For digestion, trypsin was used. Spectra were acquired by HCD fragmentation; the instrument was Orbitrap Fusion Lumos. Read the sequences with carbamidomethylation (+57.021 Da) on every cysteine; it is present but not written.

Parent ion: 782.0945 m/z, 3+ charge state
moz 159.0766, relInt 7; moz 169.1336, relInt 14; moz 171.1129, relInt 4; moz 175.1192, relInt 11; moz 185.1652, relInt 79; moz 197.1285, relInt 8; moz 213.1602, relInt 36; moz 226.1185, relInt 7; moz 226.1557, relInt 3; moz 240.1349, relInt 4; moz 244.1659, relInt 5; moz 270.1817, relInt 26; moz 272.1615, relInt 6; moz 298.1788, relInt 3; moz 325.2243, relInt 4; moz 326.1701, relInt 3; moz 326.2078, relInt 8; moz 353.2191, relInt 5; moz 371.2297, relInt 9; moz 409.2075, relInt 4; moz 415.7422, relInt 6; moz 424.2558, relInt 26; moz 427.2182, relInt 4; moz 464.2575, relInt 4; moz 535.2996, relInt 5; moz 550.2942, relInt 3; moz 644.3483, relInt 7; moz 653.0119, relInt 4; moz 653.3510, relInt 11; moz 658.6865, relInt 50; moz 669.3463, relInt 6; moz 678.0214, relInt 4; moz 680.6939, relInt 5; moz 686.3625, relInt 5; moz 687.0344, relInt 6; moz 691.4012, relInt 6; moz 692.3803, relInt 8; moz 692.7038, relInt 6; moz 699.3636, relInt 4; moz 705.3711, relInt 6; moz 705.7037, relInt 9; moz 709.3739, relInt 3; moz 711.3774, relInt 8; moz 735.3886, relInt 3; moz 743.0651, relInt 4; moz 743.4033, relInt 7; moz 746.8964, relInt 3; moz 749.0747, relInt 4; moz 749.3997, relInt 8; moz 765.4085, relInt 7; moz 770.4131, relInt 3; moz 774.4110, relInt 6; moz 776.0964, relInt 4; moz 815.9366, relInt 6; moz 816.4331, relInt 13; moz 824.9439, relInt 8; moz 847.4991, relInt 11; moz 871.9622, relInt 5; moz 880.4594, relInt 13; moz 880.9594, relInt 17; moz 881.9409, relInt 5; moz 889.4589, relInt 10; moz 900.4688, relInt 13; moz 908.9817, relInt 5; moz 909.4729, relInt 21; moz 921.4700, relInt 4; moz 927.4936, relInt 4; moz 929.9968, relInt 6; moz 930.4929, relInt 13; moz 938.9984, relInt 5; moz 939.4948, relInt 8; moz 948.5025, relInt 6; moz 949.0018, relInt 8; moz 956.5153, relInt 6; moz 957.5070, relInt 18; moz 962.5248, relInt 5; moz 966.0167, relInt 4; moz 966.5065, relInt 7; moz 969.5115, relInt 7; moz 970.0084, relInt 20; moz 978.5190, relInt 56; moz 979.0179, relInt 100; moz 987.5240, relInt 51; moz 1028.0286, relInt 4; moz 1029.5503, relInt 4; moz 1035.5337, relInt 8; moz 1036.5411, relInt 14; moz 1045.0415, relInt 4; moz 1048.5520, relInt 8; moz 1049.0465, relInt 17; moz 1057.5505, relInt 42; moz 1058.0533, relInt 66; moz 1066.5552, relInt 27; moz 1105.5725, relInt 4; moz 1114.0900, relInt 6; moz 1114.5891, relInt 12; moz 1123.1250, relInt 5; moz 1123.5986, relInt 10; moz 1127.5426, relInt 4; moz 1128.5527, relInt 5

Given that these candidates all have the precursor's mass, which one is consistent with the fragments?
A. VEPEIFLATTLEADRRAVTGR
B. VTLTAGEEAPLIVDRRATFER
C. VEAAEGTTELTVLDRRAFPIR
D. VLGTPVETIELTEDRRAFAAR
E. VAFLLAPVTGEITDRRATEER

The answer is D. b and y ions matched to peaks: 2 for A, 3 for B, 2 for C, 17 for D and 3 for E.

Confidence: 99%
Peak identities: y(1) at 175.1192; y(4) at 464.2575; y(5) at 535.2996; y(6) at 691.4012; y(7) at 847.4991; y(7)^2+ at 424.2558; y(8) at 962.5248; y(11)^2+ at 653.3510; y(13)^2+ at 774.4110; y(14)^2+ at 824.9439; y(15)^2+ at 889.4589; y(16)^2+ at 938.9984; y(17)^2+ at 987.5240; y(19)^2+ at 1066.5552; y(19)^3+ at 711.3774; y(20)^3+ at 749.0747; b(2) at 213.1602; b(3) at 270.1817; b(4) at 371.2297; y(7)-17^2+ at 415.7422; y(11)-18^2+ at 644.3483; y(13)-18^2+ at 765.4085; y(14)-18^2+ at 815.9366; y(14)-17^2+ at 816.4331; y(15)-18^2+ at 880.4594; y(15)-17^2+ at 880.9594; y(16)-18^2+ at 929.9968; y(16)-17^2+ at 930.4929; y(17)-18^2+ at 978.5190; y(17)-17^2+ at 979.0179; y(19)-18^2+ at 1057.5505; y(19)-17^2+ at 1058.0533; y(20)-18^2+ at 1114.0900; y(20)-17^2+ at 1114.5891; b(4)-18 at 353.2191; a(2) at 185.1652; precursor-18^3+ at 776.0964; internal GT at 159.0766; internal PV-28 at 169.1336; internal LG at 171.1129; internal PV at 197.1285; internal LGT at 272.1615; internal TPV at 298.1788; internal PVE at 326.1701; internal TPVE at 427.2182; internal PVETIE at 669.3463; y(16)^2+ isotope at 939.4948